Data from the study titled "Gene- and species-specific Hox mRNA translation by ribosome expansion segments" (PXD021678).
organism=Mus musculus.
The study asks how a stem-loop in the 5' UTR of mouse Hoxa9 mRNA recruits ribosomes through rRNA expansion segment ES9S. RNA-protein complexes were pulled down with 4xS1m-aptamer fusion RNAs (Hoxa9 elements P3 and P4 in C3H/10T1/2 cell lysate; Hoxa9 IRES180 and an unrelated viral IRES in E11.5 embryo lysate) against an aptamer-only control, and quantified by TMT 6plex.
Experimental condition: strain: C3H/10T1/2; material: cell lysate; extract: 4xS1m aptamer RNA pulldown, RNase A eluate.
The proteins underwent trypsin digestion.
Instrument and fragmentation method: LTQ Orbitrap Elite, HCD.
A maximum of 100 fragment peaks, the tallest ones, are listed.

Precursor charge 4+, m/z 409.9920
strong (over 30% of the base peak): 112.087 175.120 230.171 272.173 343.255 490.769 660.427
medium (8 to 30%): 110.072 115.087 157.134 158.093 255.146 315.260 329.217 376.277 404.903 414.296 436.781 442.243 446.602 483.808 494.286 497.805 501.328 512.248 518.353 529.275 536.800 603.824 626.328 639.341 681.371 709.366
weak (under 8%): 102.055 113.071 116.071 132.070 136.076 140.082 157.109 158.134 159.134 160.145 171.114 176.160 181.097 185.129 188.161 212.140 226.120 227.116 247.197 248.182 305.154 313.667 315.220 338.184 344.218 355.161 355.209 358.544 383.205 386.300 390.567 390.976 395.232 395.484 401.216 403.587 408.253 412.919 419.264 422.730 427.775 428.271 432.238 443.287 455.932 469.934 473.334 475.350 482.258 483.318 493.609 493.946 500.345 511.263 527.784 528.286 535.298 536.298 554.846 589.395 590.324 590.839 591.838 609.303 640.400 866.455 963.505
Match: (tmt)-LASRPTRPQEPR (firm, 99%)
Modifications: a TMT 6/10/11-plex tag on the N-terminus
Chemical formula: C67[13C]4H122N23[15N]O20
Theoretical neutral mass: 1635.9372 Da
Explained intensity: 60%
Backbone bonds with an ion: 11 of 11
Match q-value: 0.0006
From protein: La-related protein 1 (Larp1, Q6ZQ58)
Residues: 241-252
Stretches of unproven order: none
Fragment ions: immonium E (102.055) | immonium R-NH3 (112.087) | y1-H2O (157.109) | y1-NH3 (158.093) | y1 (175.120) | int(PQ) (226.120) | tag ion (230.171) | y2-NH3 (255.146) | y2 (272.173) | y5-NH3(2+) (305.154) | y5(2+) (313.667) | a1 (315.260) | b4(2+) (329.217) | b1 (343.255) | int(PQE) (355.161) | int(RPT) (355.209) | y3-H2O (383.205) | a2 (386.300) | y3 (401.216) | b9(3+) (412.919) | b2 (414.296) | b6-H2O(2+) (419.264) | b6(2+) (428.271) | y11(3+) (432.238) | y7(2+) (442.243) | b10(3+) (455.932) | a3 (473.334) | y8-NH3(2+) (482.258) | b3-H2O (483.318) | y8(2+) (490.769) | b7-NH3(2+) (497.805) | b3 (501.328) | y4-H2O (511.263) | y4-NH3 (512.248) | y4 (529.275) | b8(2+) (554.846) | y10-NH3(2+) (603.824) | y5-NH3 (609.303) | y5 (626.328) | y11-NH3(2+) (639.341) | b4-NH3 (640.400) | int(PTRPQE) (709.366) | y7-NH3 (866.455) | y8-NH3 (963.505)